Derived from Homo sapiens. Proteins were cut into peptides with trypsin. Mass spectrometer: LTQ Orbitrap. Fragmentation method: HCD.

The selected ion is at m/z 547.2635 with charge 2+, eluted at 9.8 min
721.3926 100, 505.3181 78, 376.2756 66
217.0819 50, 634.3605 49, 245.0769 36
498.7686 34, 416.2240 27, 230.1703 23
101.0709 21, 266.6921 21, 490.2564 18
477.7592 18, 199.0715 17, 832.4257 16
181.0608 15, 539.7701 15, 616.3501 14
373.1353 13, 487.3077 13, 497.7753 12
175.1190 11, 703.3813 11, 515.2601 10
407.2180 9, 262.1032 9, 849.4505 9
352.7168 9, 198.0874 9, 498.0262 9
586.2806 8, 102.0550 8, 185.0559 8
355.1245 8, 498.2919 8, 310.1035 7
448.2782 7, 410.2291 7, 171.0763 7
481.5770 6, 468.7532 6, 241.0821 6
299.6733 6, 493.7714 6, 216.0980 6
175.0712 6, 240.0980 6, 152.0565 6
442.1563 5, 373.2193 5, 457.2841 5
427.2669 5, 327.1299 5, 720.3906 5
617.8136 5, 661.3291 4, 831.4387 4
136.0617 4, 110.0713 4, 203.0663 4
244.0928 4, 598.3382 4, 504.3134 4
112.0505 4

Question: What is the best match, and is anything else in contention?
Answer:
#1 DEQSEEK[TMT6plex]: secure, 98%

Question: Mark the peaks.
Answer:
721.3926 y4
505.3181 y2
376.2756 y1
217.0819 a2
634.3605 y3
245.0769 b2
416.2240 y5-H2O++
230.1703 cleaved tag
101.0709 immonium Q
832.4257 y5-NH3
616.3501 y3-H2O
373.1353 b3
487.3077 y2-H2O
703.3813 y4-H2O
849.4505 y5
198.0874 QS-H2O internal
102.0550 immonium E
355.1245 b3-H2O
216.0980 QS internal
442.1563 b4-H2O
831.4387 y5-H2O